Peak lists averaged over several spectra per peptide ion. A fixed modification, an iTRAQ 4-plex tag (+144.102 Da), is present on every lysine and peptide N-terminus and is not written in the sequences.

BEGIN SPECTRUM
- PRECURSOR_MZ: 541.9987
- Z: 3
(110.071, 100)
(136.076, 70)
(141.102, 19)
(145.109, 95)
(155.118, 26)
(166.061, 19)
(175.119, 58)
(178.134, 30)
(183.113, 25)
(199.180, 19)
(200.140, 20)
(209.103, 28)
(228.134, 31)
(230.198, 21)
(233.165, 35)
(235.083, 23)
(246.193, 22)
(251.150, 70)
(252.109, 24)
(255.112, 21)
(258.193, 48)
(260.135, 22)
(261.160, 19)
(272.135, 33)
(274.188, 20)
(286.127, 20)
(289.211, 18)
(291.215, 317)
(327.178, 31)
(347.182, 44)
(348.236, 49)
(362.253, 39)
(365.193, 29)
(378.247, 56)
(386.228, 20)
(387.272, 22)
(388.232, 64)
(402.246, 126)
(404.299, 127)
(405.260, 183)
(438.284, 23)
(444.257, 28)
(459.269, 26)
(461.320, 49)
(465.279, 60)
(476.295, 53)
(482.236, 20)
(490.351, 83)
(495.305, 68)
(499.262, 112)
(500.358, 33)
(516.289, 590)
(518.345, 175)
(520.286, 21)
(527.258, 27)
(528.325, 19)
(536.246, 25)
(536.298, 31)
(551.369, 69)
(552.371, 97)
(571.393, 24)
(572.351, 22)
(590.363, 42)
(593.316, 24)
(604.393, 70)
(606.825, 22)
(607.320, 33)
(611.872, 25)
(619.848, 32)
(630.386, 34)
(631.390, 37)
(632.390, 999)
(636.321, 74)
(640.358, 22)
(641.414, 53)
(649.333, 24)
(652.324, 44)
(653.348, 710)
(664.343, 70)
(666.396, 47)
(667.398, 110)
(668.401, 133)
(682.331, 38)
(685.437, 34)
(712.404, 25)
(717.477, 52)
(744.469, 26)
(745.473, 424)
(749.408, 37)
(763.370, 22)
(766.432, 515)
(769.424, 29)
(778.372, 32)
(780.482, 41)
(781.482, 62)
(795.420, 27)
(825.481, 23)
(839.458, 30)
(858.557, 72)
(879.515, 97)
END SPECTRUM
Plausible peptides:
  IFINLILHNLNR - almost certain
Modifications: only the fixed ones; Molecular formula: C73[13C]3H126N21[15N]O17; Calculated monoisotopic mass: 1622.9742 Da; Intensity explained: 63%; Backbone bonds with an ion: 10 of 11; Order not fixed by the main ion series: L10-N11
Assigned peaks:
110.071: imm. H
145.109: cleaved tag
175.119: y1+
200.140: internal IN-CO
228.134: internal IN
230.198: a1+
233.165: internal FI-CO
251.150: internal LH
252.109: internal HN
258.193: b1+
261.160: internal FI
272.135: y2-NH3+
327.178: y5++
365.193: internal LHN
402.246: y3+
405.260: b2+
490.351: a3+
499.262: y4-NH3+
516.289: y4+
518.345: b3+
604.393: a4+
611.872: b9++
632.390: b4+
636.321: y5-NH3+
653.348: y5+
717.477: a5+
745.473: b5+
749.408: y6-NH3+
766.432: y6+
858.557: b6+
879.515: y7+

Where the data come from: Taxonomy: Plasmodium falciparum. Fragmentation used: HCD.